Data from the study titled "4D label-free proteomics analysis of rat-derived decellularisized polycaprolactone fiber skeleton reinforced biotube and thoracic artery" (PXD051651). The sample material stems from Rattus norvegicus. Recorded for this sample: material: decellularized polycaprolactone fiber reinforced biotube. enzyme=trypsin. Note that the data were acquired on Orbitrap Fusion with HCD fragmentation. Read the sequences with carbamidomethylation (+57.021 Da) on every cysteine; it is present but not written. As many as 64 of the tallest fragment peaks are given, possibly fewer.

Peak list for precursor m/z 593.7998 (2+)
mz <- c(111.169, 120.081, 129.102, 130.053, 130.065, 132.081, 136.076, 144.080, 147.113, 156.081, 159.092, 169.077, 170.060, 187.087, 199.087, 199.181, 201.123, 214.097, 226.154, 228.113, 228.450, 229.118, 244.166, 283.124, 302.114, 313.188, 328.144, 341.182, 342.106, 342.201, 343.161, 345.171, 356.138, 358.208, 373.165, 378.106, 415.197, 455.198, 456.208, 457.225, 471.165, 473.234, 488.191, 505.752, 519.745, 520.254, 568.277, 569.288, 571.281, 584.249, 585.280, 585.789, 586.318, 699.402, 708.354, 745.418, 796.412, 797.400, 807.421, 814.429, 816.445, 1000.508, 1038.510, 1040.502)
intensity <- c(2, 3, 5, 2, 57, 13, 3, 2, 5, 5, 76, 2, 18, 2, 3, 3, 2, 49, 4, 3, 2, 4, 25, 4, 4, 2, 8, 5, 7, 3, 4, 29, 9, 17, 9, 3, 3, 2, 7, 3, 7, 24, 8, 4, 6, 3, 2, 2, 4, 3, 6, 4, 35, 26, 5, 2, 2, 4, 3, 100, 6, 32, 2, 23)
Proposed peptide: WWDIIDNPK - 0.99
PTMs: none | Chemical formula: C57H79N13O15 | Protein: Alpha-mannosidase 2 (Man2a1, P28494) | Species: Rattus norvegicus | Neutral mass: 1185.585 Da | Order not fixed by the main ion series: none
Ions assigned: 129.10 y1-H2O+, 147.11 y1+, 159.09 imm(W), 201.12 int. DI-CO, 226.15 y2-H2O+, 228.11 y4-H2O++, 229.12 int. DI, 244.17 y2+, 302.11 int. WD, 341.18 y3-NH3+, 342.20 int. DII, 343.16 int. IDN, 345.17 a2+, 358.21 y3+, 373.17 b2+, 415.20 int. WDI, 456.21 y4-NH3+, 457.23 int. DIID, 473.23 y4+, 488.19 b3+, 569.29 y5-NH3+, 585.28 precursor-NH3++, 586.32 y5+, 699.40 y6+, 796.41 y7-H2O+, 797.40 y7-NH3+, 814.43 y7+, 1000.51 y8+